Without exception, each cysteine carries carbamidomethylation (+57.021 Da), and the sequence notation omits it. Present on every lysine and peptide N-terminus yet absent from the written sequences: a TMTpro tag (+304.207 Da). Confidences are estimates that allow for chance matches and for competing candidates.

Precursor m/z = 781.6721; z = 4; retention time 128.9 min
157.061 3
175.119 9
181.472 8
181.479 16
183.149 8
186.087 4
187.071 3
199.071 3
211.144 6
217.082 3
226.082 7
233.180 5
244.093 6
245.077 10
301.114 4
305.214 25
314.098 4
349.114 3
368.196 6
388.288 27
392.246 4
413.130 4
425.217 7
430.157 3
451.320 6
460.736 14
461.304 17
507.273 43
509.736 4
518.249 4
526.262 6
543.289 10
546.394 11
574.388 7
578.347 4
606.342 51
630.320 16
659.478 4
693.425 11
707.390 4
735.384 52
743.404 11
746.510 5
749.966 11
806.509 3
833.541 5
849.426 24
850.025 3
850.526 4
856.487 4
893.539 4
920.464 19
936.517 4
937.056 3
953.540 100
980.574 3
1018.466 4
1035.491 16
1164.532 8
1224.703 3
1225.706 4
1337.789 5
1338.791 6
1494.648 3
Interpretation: SDVENADESSSSILKPLISPAAER (99%)
PTMs: only the fixed ones
Molecular formula: C121[13C]14H225N31[15N]4O48
Share of listed intensity explained: 77%
Bonds covered: 20 of 23
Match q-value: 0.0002
Protein match: Electrogenic sodium bicarbonate cotransporter 1 (Slc4a4, O88343)
Residues: 68-91
Peak identities:
mz,ion
175.119,y(1)
543.289,y(5)
630.320,y(6)
743.404,y(7)
856.487,y(8)
953.540,y(9)
693.425,y(10)++
749.966,y(11)++
806.509,y(12)++
850.025,y(13)++
893.539,y(14)++
937.056,y(15)++
980.574,y(16)++
392.246,b(1)
507.273,b(2)
606.342,b(3)
735.384,b(4)
849.426,b(5)
920.464,b(6)
1035.491,b(7)
1164.532,b(8)
526.262,y(5)-NH3
936.517,y(9)-NH3
1018.466,b(7)-NH3
1494.648,b(12)-H2O
578.347,a(3)
707.390,a(4)
183.149,int PL-CO
186.087,int NA
187.071,int AD
199.071,int ES-H2O
211.144,int PL
217.082,int ES
226.082,int EN-H2O
244.093,int EN
245.077,int DE
301.114,int NAD
430.157,int ENAD
546.394,int LK
659.478,int ILK
746.510,int SILK
305.214,cleaved tag
850.526,y(13)++ M+1

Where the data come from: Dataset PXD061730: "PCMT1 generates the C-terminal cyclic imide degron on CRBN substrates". The study covers Homo sapiens and Mus musculus. Sample details: run type: fraction series; material: hippocampus; tmt channels: wild type and Crbn knockout mice (4 each); fraction: 4. For digestion, trypsin was used. MS2 spectra: HCD, acquired on Orbitrap Eclipse.